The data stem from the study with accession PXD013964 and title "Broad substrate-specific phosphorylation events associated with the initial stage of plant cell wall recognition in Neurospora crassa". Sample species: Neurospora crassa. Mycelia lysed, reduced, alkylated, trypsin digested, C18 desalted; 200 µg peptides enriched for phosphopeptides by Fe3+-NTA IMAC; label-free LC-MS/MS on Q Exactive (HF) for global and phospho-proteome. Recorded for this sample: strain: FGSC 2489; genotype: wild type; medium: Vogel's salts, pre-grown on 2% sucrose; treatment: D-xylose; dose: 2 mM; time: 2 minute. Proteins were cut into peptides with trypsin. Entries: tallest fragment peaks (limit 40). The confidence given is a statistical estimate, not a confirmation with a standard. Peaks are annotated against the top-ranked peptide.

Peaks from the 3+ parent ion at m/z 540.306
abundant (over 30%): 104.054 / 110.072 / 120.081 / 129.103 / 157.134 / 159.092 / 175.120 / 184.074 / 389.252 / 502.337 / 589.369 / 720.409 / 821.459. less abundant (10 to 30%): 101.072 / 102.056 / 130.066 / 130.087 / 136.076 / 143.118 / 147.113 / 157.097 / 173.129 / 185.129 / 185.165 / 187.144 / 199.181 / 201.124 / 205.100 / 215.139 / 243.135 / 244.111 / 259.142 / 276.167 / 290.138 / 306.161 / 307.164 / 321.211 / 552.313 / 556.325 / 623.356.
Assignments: {"y1": 175.12, "y2": 276.17, "y3": 389.25, "y4": 502.34, "y5": 589.37, "y6": 720.41, "y7": 821.46, "b2": 185.13, "b5": 556.33, "y2-NH3": 259.14, "a2": 157.13, "int(SL-CO)": 173.13, "int(LT-CO)": 187.14, "int(SL)": 201.12, "int(LT)": 215.14, "int(LE)": 243.14, "int(GW)": 244.11, "immonium E": 102.06, "immonium M": 104.05, "immonium W": 159.09}
Candidate: ALKGWLETMSLLTR, firm
Elemental formula: C73H123N19O20S
Theoretical neutral mass: 1617.8912 Da
Share of listed intensity explained: 55%
Bond coverage: 9 of 13
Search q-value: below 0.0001
Protein's organism: Neurospora crassa
Neutral mass: 1617.896 Da
Stretches of unproven order: A1-L2, K3-W5, L6-E7